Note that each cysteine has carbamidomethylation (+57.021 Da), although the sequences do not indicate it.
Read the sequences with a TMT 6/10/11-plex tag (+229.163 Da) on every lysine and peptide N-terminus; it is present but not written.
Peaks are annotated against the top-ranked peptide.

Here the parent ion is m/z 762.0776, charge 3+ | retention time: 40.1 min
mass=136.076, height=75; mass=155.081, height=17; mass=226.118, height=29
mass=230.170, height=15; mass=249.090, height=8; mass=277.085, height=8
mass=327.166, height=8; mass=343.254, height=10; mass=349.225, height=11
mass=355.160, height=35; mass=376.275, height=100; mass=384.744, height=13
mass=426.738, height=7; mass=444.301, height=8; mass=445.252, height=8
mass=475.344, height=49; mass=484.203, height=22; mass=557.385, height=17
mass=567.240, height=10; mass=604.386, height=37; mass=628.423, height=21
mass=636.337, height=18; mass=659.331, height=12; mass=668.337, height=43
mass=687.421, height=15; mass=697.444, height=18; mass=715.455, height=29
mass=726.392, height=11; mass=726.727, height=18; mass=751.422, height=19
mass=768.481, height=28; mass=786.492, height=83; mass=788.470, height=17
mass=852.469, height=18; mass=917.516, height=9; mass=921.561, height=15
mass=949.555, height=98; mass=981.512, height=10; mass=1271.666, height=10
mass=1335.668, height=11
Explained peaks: 136.076: Imm-Y; 155.081: PG internal; 226.118: PGA internal; 230.170: cleaved tag; 249.090: TM[Oxidation] internal; 277.085: M[Oxidation]E internal; 343.254: b1; 355.160: PGAE internal; 376.275: y1; 426.738: y5^2; 444.301: b2; 475.344: y2; 484.203: PGAEE internal; 557.385: b3; 604.386: y3; 628.423: b4; 636.337: y10-CH4SO^2; 659.331: y10-H2O^2; 668.337: y10^2; 687.421: y4-CH4SO; 697.444: b5-H2O; 715.455: b5; 751.422: y4; 768.481: b6-H2O; 786.492: b6; 788.470: y5-CH4SO; 852.469: y5; 917.516: y6-CH4SO; 921.561: a7; 949.555: b7; 981.512: y6; 1271.666: y10-CH4SO; 1335.668: y10
Candidate peptides:
- ITIASAYPGAEETM[Oxidation]EVK (0.99)
Modified residues: oxidation on M14; Error: +1.6 ppm; Bonds covered: 13 of 16; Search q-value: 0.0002; Protein match: Cell shape-determining protein MreB (mreB, A0A6P1ZK34)

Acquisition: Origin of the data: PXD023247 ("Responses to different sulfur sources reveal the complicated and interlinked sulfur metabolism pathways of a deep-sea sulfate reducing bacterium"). Species: Oceanidesulfovibrio marinus. Sample conditions: run type: fraction series; strain: CS1; material: cells. The protease here was trypsin. The spectra come from Q Exactive Plus, and fragmentation was by HCD.